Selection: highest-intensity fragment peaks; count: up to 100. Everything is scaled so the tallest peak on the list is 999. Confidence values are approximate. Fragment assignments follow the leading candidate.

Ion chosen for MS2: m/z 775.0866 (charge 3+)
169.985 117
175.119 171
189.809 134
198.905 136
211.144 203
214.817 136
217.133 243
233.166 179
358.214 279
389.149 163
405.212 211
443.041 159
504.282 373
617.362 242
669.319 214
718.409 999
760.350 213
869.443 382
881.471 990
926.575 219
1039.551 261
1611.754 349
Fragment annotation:
m/z 175.119: y1 +R
m/z 405.212: y3 +TE
m/z 504.282: y4 +V
m/z 617.362: y5 +L
m/z 718.409: y6 +T
m/z 881.471: y7 +Y
m/z 1611.754: y13
m/z 211.144: b2 +LP
m/z 358.214: b3 +F
Call: LPFLLKPNEENFYTLVTER (confidence 0.99)
Modified residues: none
Molecular formula: C109H167N25O31
Calculated monoisotopic mass: 2322.2260 Da
Error: +5.2 ppm
Intensity explained: 60%
From protein: Protocadherin beta-14 (Pcdhb14, Q6PB90)
Residues: 389-407
Taxon: Mus musculus
Precursor neutral mass: 2322.238 Da
Order not fixed by the main ion series: L1-P2, L4-K6, P7-F12, T17-E18

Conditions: The sample is from Mus musculus. Recorded for this sample: strain: LLCsr; tumor type: lung cancer; extract: membrane-enriched fraction. Cleavage enzyme: trypsin. How were the spectra acquired? On Q Exactive, using HCD.